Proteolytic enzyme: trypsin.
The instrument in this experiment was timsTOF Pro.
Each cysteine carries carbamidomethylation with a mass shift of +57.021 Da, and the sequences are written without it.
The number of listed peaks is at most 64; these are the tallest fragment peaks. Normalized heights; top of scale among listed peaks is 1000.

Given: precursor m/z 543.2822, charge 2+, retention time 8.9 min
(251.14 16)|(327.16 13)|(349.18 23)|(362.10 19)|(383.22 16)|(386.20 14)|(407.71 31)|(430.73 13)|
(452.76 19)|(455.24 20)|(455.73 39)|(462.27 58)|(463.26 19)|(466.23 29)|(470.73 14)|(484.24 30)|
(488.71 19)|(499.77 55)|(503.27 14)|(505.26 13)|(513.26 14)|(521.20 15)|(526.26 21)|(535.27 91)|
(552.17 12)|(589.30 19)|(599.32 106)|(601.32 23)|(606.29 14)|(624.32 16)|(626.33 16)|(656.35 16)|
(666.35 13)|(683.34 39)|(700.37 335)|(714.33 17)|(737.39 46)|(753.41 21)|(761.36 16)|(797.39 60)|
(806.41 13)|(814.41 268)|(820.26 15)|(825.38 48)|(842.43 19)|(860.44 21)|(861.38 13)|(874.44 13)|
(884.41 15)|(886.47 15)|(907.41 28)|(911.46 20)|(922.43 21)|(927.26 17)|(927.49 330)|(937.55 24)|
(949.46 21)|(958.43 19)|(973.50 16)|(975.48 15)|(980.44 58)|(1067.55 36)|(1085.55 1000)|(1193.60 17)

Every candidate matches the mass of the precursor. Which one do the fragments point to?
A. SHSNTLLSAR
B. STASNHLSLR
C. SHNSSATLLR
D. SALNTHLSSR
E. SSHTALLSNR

D. The counts of b and y ions that match are 2 for A, 2 for B, 2 for C, 11 for D and 2 for E.

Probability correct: 0.99
Ion assignments: 349.18 is y3; 386.20 is b4; 407.71 is y7 2+; 455.24 is y8-H2O 2+; 455.73 is y8-NH3 2+; 462.27 is y4; 466.23 is int. LNTH; 499.77 is y9 2+; 599.32 is y5; 606.29 is b6-H2O; 683.34 is y6-NH3; 700.37 is y6; 737.39 is b7; 797.39 is y7-NH3; 806.41 is b8-H2O; 814.41 is y7; 911.46 is b9; 927.49 is y8; 1085.55 is precursor